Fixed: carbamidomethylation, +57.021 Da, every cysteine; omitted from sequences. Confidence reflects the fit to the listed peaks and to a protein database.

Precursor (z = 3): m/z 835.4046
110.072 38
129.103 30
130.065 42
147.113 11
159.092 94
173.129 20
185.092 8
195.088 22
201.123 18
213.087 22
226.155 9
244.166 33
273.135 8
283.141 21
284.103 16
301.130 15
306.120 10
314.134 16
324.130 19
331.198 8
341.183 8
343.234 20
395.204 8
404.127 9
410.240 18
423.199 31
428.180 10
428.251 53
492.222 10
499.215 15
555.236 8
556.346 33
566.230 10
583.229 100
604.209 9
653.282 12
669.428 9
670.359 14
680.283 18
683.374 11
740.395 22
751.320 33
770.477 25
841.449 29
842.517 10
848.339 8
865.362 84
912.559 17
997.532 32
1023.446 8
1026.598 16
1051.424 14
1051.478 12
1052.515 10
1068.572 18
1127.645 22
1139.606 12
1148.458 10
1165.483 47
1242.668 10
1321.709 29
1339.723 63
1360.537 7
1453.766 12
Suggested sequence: HGEVCPANWNPDTNAATIKPSPK
Chance of being right: 0.99
Chemical formula: C108H166N32O35S; Intensity explained: 77%; Bonds covered: 20 of 22; Order not shown by the fragments: H1-G2
Marked peaks:
110.072 immonium H
129.103 y1-H2O
147.113 y1
159.092 immonium W
185.092 internal-PS
195.088 b2
213.087 internal-PD
226.155 y2-H2O
244.166 y2
273.135 internal-NW-CO
283.141 internal-PAN
301.130 internal-NW
306.120 b3-H2O
314.134 internal-PDT
324.130 b3
331.198 y3
343.234 internal-TIK
395.204 a4
410.240 y4-H2O
423.199 b4
428.180 internal-NPDT
428.251 y4
499.215 internal-PDTNA
555.236 a5
556.346 y5
583.229 b5
669.428 y6
670.359 y13++
680.283 b6
751.320 b7
770.477 y7
848.339 b8-NH3
865.362 b8
912.559 y9
1026.598 y10
1127.645 y11
1148.458 b10-NH3
1165.483 b10
1242.668 y12
1321.709 y13-H2O
1339.723 y13
1360.537 b12-NH3
1453.766 y14

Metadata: Species listed for the study: Spodoptera frugiperda and Trichoplusia ni. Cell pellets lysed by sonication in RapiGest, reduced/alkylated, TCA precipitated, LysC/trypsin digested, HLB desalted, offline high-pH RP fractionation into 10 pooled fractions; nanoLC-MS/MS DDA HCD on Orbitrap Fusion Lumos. The sample: strain: Sf21; material: cells; extract: tryptic peptides, high pH reversed-phase prefractionated; method: MaxQuant Andromeda peak list, HCD FTMS. Protein digestion was performed with trypsin. These are deconvoluted peaks, so an ion of higher charge, the precursor included, can appear at its 1+ m/z.